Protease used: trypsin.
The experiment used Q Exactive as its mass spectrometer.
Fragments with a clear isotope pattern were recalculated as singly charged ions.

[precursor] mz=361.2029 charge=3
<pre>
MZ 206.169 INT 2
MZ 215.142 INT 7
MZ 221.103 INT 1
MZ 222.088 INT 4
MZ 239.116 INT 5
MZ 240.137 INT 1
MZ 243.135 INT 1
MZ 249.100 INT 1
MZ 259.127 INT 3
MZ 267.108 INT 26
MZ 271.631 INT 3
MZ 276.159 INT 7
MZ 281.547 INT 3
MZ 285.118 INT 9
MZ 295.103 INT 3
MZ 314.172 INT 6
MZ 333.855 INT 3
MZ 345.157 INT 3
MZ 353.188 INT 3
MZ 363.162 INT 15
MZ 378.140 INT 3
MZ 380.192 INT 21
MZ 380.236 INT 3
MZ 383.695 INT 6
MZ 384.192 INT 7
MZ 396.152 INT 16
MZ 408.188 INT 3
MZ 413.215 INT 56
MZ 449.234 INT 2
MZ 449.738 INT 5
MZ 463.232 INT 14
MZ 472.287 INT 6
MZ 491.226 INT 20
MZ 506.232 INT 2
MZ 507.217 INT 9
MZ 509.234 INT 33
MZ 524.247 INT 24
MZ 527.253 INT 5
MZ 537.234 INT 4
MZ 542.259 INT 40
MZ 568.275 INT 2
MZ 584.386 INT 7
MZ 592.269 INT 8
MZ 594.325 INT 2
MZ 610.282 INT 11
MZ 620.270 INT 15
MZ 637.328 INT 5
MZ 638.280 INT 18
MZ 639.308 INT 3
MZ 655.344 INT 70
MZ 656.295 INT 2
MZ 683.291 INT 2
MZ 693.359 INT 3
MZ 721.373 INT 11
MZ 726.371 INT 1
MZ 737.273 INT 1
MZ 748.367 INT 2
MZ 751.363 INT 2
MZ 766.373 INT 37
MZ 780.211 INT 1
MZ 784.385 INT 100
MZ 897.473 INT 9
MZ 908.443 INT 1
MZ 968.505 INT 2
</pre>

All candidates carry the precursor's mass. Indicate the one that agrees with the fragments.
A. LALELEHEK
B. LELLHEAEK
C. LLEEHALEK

A fits best.

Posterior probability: 0.99
Identified fragments:
239.12 int EH-CO
243.14 int LE
249.10 int EH-H2O
259.13 y2-NH3+
267.11 int EH
271.63 y4++
276.16 y2+
314.17 int ALE
378.14 int EHE-H2O
380.19 int LEH
383.70 y6-H2O++
396.15 int EHE
413.22 y3+
449.23 y7++
509.23 int ELEH
524.25 y4-H2O+
542.26 y4+
637.33 y5-H2O+
655.34 y5+
766.37 y6-H2O+
784.39 y6+
897.47 y7+
968.51 y8+